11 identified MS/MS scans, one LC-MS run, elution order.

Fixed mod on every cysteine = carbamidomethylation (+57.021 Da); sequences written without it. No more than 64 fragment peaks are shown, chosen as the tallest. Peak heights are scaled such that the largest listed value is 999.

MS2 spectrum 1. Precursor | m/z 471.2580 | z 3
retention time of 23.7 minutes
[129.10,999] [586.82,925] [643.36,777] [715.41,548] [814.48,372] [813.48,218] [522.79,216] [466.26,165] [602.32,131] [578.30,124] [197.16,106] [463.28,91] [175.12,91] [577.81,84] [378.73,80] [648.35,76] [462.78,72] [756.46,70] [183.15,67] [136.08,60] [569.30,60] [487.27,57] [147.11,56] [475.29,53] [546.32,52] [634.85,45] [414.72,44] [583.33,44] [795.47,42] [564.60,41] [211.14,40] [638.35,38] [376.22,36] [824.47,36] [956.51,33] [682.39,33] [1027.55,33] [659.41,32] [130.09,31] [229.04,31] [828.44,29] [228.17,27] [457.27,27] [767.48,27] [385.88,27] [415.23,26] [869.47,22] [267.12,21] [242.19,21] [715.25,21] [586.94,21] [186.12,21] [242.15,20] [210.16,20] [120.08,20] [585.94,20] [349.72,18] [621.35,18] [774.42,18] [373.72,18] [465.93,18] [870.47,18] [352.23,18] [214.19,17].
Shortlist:
#1 KTKEGVMYVGAKT 0.90
Mods: none
Formula: C62H106N16O19S
Calculated monoisotopic mass: 1410.7541 Da
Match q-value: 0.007
Interpreted peaks: 376.22 is y4; 475.29 is y5; 638.35 is y6; 774.42 is b7; 457.27 is y5-H2O; 136.08 is Imm-Y

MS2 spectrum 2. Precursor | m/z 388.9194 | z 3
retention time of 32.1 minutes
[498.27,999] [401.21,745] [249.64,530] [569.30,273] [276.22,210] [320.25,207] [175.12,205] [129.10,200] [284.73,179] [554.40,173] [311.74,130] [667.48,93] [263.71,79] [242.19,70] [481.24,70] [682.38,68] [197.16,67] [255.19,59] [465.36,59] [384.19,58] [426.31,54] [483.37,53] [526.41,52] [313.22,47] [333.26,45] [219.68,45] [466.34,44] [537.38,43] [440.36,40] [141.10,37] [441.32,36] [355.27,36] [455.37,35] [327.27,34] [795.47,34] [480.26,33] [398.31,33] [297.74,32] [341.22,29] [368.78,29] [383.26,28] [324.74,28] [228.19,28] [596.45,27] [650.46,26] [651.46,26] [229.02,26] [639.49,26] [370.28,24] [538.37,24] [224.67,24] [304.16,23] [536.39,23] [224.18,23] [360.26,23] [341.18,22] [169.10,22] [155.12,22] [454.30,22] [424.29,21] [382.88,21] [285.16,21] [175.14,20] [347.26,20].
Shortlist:
#1 KIKIIAPPER 0.99
Mods: none
Formula: C54H97N15O13
Calculated monoisotopic mass: 1163.7390 Da
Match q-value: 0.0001
Interpreted peaks: 175.12 is y1; 304.16 is y2; 401.21 is y3; 498.27 is y4; 249.64 is y4++; 569.30 is y5; 285.16 is y5++; 682.38 is y6; 795.47 is y7; 242.19 is b2; 370.28 is b3; 483.37 is b4; 596.45 is b5; 667.48 is b6; 384.19 is y3-NH3; 480.26 is y4-H2O; 481.24 is y4-NH3; 224.18 is b2-H2O; 465.36 is b4-H2O; 466.34 is b4-NH3; 650.46 is b6-NH3; 455.37 is a4; 639.49 is a6; 141.10 is int(AP-CO); 169.10 is int(AP); 355.27 is int(IKI); 426.31 is int(KIIA)

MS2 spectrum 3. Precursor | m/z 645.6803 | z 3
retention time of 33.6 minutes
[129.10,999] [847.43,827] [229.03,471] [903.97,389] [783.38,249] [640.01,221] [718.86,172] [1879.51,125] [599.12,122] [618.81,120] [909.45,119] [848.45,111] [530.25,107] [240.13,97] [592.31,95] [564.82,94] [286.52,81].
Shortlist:
#1 KLKEAETRAEFAERSVA 0.90
Mods: none
Formula: C83H139N25O28
Calculated monoisotopic mass: 1934.0221 Da
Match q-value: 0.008
Interpreted peaks: 618.81 is y11++; 718.86 is y13++; 783.38 is y14++; 847.43 is y15++; 903.97 is y16++; 640.01 is parent-NH3+++

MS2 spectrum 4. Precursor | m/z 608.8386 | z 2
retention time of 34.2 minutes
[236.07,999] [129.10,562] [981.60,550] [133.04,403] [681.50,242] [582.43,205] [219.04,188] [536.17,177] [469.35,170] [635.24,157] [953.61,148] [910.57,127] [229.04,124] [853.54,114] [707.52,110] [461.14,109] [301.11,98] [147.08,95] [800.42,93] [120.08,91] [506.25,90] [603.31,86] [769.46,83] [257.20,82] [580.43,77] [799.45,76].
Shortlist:
#1 KKLVIVGDGACG 0.99
Mods: only the fixed ones
Formula: C52H93N15O16S
Calculated monoisotopic mass: 1215.6645 Da
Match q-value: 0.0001
Interpreted peaks: 236.07 is y2; 536.17 is y6; 635.24 is y7; 257.20 is b2; 469.35 is b4; 582.43 is b5; 681.50 is b6; 853.54 is b8; 910.57 is b9; 981.60 is b10; 461.14 is y5-H2O; 953.61 is a10; 301.11 is int(GDGA); 133.04 is Imm-C(cam)

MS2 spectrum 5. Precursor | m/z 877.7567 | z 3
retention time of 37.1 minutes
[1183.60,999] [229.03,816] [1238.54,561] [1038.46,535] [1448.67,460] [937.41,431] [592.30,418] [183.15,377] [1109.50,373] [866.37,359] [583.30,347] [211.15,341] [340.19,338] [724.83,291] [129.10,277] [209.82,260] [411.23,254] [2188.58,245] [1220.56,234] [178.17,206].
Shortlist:
#1 KKPAEQAEETAPIEATATKEEEGSS 0.90
Mods: none
Formula: C109H179N29O46
Calculated monoisotopic mass: 2630.2559 Da
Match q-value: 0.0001
Interpreted peaks: 866.37 is y8; 937.41 is y9; 1038.46 is y10; 1109.50 is y11; 1238.54 is y12; 1448.67 is y14; 724.83 is y14++; 129.10 is b2++; 1183.60 is b11; 592.30 is b11++; 583.30 is b11-H2O++; 183.15 is int(PI-CO); 211.15 is int(PI); 340.19 is int(PIE); 411.23 is int(APIE)

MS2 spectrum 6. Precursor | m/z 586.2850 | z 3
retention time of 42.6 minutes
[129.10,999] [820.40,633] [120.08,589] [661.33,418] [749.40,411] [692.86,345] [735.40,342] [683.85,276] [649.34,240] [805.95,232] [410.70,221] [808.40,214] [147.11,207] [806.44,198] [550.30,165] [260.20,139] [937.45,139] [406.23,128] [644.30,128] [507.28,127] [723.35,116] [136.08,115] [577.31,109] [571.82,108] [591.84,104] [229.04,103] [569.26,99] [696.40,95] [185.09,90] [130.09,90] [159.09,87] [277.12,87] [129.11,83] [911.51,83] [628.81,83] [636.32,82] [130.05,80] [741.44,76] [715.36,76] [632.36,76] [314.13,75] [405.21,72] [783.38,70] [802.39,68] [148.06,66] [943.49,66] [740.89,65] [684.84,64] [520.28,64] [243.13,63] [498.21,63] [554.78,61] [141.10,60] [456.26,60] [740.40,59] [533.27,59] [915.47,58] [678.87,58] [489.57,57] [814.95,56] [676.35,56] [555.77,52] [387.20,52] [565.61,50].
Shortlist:
#1 KFEAGQFEPSETTAKS 0.99
Mods: none
Formula: C77H117N19O28
Calculated monoisotopic mass: 1755.8315 Da
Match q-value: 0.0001
Interpreted peaks: 406.23 is y4; 507.28 is y5; 636.32 is y6; 723.35 is y7; 820.40 is y8; 410.70 is y8++; 405.21 is b3; 533.27 is b5; 661.33 is b6; 808.40 is b7; 937.45 is b8; 802.39 is y8-H2O; 387.20 is b3-H2O; 644.30 is b6-NH3; 314.13 is int(EPS); 120.08 is Imm-F

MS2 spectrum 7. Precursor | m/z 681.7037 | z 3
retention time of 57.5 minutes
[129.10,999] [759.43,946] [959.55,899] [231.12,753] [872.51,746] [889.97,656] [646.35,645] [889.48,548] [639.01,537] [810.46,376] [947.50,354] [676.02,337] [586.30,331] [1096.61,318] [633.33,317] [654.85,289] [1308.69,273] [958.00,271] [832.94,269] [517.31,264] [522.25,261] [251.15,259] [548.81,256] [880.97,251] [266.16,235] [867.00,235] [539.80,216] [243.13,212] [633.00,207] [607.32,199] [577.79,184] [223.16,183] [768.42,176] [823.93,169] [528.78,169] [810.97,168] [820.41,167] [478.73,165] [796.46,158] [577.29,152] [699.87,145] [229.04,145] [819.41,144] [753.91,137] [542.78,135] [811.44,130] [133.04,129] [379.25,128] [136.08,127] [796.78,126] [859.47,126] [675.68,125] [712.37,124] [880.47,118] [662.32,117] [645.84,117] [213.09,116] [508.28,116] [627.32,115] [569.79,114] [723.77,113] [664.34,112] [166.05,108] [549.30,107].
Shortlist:
#1 KHLEINPDHSIIETLRQ 0.99
Mods: none
Formula: C89H147N27O28
Calculated monoisotopic mass: 2042.0909 Da
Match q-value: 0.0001
Interpreted peaks: 517.31 is y4; 646.35 is y5; 759.43 is y6; 872.51 is y7; 959.55 is y8; 1096.61 is y9; 548.81 is y9++; 1308.69 is y11; 654.85 is y11++; 768.42 is y13++; 832.94 is y14++; 889.48 is y15++; 958.00 is y16++; 639.01 is y16+++; 266.16 is b2; 379.25 is b3; 508.28 is b4; 947.50 is b8; 542.78 is b9++; 586.30 is b10++; 539.80 is y9-H2O++; 645.84 is y11-H2O++; 823.93 is y14-H2O++; 880.47 is y15-H2O++; 880.97 is y15-NH3++; 577.29 is b10-H2O++; 577.79 is b10-NH3++; 676.02 is parent-NH3+++; 213.09 is int(PD); 223.16 is int(HL-CO); 243.13 is int(LE); 251.15 is int(HL); 889.97 is y15++ 13C

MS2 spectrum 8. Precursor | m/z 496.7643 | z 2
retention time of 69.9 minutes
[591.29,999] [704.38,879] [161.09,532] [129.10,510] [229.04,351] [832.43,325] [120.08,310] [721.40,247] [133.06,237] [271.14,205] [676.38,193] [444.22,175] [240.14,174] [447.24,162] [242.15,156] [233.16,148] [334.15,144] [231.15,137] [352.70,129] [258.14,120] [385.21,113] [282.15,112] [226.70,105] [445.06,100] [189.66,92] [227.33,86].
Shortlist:
#1 KEWFLQAA 0.99
Mods: none
Formula: C48H69N11O12
Calculated monoisotopic mass: 991.5127 Da
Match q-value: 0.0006
Interpreted peaks: 161.09 is y2; 258.14 is b2; 444.22 is b3; 591.29 is b4; 704.38 is b5; 832.43 is b6; 271.14 is y3-H2O; 385.21 is y4-NH3; 240.14 is b2-H2O; 676.38 is a5; 242.15 is int(LQ); 334.15 is int(WF); 447.24 is int(WFL); 120.08 is Imm-F

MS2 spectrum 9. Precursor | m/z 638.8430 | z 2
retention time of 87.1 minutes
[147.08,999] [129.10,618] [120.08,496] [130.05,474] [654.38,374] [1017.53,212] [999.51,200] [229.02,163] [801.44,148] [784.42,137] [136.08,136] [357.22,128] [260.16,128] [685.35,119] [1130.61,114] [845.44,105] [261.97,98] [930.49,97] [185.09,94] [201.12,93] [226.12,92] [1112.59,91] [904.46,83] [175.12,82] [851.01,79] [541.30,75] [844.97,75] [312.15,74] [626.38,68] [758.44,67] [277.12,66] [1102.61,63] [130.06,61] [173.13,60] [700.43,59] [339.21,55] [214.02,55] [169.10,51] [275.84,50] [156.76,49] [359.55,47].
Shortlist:
#1 KLDPSIFESLQ 0.99
Mods: none
Formula: C58H93N13O19
Calculated monoisotopic mass: 1275.6711 Da
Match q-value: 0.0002
Interpreted peaks: 147.08 is y1; 260.16 is y2; 357.22 is b3; 541.30 is b5; 654.38 is b6; 801.44 is b7; 930.49 is b8; 1017.53 is b9; 1130.61 is b10; 130.05 is y1-NH3; 339.21 is b3-H2O; 784.42 is b7-NH3; 999.51 is b9-H2O; 1112.59 is b10-H2O; 1102.61 is a10; 173.13 is int(SI-CO); 185.09 is int(PS); 201.12 is int(SI); 277.12 is int(FE); 120.08 is Imm-F

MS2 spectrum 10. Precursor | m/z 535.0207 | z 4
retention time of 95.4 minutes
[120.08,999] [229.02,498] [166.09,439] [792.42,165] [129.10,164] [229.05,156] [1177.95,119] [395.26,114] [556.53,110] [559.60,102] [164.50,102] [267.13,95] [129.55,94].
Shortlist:
#1 KKDFSSVFQFLREEETF 0.90
Mods: none
Formula: C99H145N23O30
Calculated monoisotopic mass: 2136.0528 Da
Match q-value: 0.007
Interpreted peaks: 166.09 is y1; 267.13 is y2; 129.10 is b2++; 792.42 is b7; 120.08 is Imm-F

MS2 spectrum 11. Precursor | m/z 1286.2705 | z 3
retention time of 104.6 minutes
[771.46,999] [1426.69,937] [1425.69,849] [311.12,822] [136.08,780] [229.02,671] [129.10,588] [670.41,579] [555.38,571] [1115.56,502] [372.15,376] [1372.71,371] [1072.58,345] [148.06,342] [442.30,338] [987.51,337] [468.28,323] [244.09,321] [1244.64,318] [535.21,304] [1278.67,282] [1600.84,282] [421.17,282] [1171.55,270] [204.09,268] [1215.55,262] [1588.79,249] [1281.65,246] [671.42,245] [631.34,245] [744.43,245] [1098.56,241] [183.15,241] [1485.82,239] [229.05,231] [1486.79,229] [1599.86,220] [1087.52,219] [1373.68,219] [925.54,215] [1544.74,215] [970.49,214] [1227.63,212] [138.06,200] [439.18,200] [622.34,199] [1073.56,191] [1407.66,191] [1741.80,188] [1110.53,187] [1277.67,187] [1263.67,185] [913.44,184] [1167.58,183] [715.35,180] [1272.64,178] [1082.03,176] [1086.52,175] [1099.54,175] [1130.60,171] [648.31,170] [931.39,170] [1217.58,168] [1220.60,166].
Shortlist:
#1 KLTVIDTPGFGDQINNENCWEPIEKYINEQYE 0.99
Mods: only the fixed ones
Formula: C171H254N42O58S
Calculated monoisotopic mass: 3855.7938 Da
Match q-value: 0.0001
Interpreted peaks: 148.06 is y1; 311.12 is y2; 439.18 is y3; 1086.52 is y8; 1215.55 is y9; 1425.69 is y11; 442.30 is b4; 555.38 is b5; 670.41 is b6; 771.46 is b7; 925.54 is b9; 1072.58 is b10; 1244.64 is b12; 1372.71 is b13; 1485.82 is b14; 1599.86 is b15; 421.17 is y3-H2O; 1407.66 is y11-H2O; 1227.63 is b12-NH3; 913.44 is b17-NH3++; 970.49 is b18-NH3++; 244.09 is int(DQ); 372.15 is int(NEQ); 468.28 is int(PIEK); 535.21 is int(NEQY); 631.34 is int(PIEKY); 744.43 is int(PIEKYI); 136.08 is Imm-Y; 1087.52 is y8 13C; 1426.69 is y11 13C

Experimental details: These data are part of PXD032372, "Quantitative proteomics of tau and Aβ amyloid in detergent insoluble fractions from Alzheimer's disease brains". Material from Homo sapiens was analysed. Conditions of this sample: material: frontal cortex; clinical group: Alzheimer's disease. Peptides were generated by digestion with Lys-N. Spectra were acquired by HCD fragmentation; the instrument was Orbitrap Eclipse.